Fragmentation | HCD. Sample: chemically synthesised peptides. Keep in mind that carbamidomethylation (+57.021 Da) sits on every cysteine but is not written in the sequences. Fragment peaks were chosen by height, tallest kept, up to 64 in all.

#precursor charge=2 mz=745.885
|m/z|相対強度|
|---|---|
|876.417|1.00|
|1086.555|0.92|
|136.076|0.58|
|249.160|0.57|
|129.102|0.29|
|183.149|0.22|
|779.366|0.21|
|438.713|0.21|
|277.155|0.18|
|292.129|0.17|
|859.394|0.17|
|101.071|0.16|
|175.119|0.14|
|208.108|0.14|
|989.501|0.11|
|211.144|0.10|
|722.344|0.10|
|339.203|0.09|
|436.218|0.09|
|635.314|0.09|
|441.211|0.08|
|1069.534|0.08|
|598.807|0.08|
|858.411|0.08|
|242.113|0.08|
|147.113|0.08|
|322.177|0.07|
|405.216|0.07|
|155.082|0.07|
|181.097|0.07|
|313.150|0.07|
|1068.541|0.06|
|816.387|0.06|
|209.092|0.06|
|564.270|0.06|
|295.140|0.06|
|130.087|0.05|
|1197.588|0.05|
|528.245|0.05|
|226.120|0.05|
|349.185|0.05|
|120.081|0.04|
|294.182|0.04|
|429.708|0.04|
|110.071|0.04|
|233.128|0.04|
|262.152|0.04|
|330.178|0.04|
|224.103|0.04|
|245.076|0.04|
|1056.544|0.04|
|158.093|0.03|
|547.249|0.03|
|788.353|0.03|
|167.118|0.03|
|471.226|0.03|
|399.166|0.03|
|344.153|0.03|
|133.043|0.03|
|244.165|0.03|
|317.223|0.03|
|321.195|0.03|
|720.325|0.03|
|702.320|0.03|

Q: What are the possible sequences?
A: LYQPLPGSAQSSSR
ID confidence: confident
Other contenders: nothing close

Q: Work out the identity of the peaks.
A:
- Q immonium, 101.071
- Y immonium, 136.076
- internal PG, 155.082
- y1-NH3, 158.093
- y1, 175.119
- internal PL-CO, 183.149
- internal PL, 211.144
- internal PGS-H2O, 224.103
- internal QP, 226.120
- internal PGS, 242.113
- a2, 249.160
- y2, 262.152
- b2, 277.155
- internal YQ, 292.129
- internal PGSA, 313.150
- internal QPL, 339.203
- y3, 349.185
- b3, 405.216
- y9-H2O 2+, 429.708
- y4, 436.218
- y9 2+, 438.713
- internal PGSAQ, 441.211
- internal PGSAQS, 528.245
- y5-NH3, 547.249
- y5, 564.270
- y12-H2O 2+, 598.807
- y6, 635.314
- y7, 722.344
- y8, 779.366
- y9-H2O, 858.411
- y9-NH3, 859.394
- y9, 876.417
- y10, 989.501
- y11-H2O, 1068.541
- y11-NH3, 1069.534
- y11, 1086.555
- y12-NH3, 1197.588

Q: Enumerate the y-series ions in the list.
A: y1, y2, y3, y4, y5, y6, y7, y8, y9, y10 and y11.

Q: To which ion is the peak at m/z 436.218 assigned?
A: At m/z 436.218 the ion is y4, which denotes the last 4 residues (SSSR), charge 1+.